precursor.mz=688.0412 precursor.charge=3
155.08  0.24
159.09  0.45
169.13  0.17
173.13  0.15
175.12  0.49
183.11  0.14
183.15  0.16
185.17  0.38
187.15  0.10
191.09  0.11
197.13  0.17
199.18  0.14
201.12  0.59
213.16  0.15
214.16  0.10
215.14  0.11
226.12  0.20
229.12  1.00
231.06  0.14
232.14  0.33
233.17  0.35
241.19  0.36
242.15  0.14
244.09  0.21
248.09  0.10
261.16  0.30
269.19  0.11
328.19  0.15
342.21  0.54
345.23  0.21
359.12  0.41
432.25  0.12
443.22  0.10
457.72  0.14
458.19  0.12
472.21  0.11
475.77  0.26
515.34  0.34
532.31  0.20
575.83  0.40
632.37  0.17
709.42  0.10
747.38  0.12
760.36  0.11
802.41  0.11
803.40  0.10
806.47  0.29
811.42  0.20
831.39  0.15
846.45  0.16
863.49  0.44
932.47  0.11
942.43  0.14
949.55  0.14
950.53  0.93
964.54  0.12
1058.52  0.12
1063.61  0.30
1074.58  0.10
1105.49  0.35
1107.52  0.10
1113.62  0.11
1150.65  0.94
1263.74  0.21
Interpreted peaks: 155.08 (GP internal), 175.12 (y1), 185.17 (LV-CO internal), 201.12 (a2), 213.16 (LV internal), 214.16 (QI-CO internal), 229.12 (b2), 232.14 (y2), 242.15 (QI internal), 244.09 (DQ internal), 328.19 (DLV internal), 342.21 (b3), 345.23 (y3), 359.12 (DDQ internal), 432.25 (y8^2), 443.22 (DLVD internal), 472.21 (DDQI internal), 475.77 (y9^2), 515.34 (y5), 532.31 (y10^2), 575.83 (y11^2), 632.37 (y12^2), 709.42 (y6), 802.41 (y15-H2O^2), 806.47 (y7), 811.42 (y15^2), 846.45 (y8-NH3), 863.49 (y8), 950.53 (y9), 1063.61 (y10), 1150.65 (y11), 1263.74 (y12)
What it could be:
1. IDLVDDQISLSGPH[+57.0215]GIIGR | 0.75

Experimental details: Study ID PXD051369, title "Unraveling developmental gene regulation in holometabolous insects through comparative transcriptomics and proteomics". Species: Bombyx mori. Sample conditions: material: whole animal; time: egg, freshly laid (white); stage: egg. Peptides were produced with trypsin as the protease. Data were collected with HCD fragmentation on Orbitrap Exploris 480.